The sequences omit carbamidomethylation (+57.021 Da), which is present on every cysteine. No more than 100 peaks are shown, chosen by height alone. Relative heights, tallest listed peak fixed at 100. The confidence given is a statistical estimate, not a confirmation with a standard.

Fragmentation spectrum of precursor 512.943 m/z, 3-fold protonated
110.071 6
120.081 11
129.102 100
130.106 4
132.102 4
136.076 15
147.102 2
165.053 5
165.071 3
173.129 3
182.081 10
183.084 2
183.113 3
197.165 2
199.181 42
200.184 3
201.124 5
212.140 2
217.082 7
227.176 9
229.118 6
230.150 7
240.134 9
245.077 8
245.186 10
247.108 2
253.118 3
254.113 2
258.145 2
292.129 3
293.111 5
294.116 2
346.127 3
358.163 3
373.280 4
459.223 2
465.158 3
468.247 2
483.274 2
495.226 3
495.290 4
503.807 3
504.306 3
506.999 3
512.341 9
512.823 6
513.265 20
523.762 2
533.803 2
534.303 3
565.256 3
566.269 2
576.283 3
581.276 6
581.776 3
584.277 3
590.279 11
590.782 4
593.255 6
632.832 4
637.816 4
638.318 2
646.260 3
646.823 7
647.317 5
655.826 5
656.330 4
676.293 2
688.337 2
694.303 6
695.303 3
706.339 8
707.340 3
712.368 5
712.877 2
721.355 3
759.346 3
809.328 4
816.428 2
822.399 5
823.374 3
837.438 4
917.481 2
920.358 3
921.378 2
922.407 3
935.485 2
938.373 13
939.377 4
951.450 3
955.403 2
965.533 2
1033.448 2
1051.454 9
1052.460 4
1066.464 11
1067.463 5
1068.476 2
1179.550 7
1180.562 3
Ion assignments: y1 +L at 132.102 | y2 +I at 245.186 | y3 +K at 373.280 | y7 at 837.438 | y8 +K at 965.533 | y8²⁺ at 483.274 | y11²⁺ +DET at 655.826 | y12²⁺ +L at 712.368 | b2 +IL at 227.176 | b11²⁺ at 646.823 | b11-H2O²⁺ at 637.816 | a2 at 199.181 | int DET at 346.127 | int LDE at 358.163 | imm. Y at 136.076 | a2 isotope at 200.184 | b11-H2O²⁺ isotope at 638.318 | y11²⁺ isotope at 656.330
Best candidate: ILDETKGDYEKIL
Probability correct: 99%
PTMs: none; Formula: C69H113N15O24; Calculated monoisotopic mass: 1535.8083 Da; Matched intensity: 22%; Protein match: Annexin A1 (ANXA1, P04083); Species: Homo sapiens; Neutral mass: 1535.807 Da

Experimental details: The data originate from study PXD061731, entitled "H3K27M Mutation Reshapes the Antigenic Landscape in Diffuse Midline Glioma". The sample originates from Homo sapiens. Recorded for this sample: strain: BT245; material: cells; genotype: H3K27M knockout (mutant H3F3A allele disrupted); health: diffuse midline glioma, H3K27-altered; treatment: untreated; medium: tumour stem medium; extract: HLA class I immunoprecipitation (W6/32). Digestion enzyme: none used. The fragmentation method was HCD, and the measurements were made on Orbitrap Exploris 480.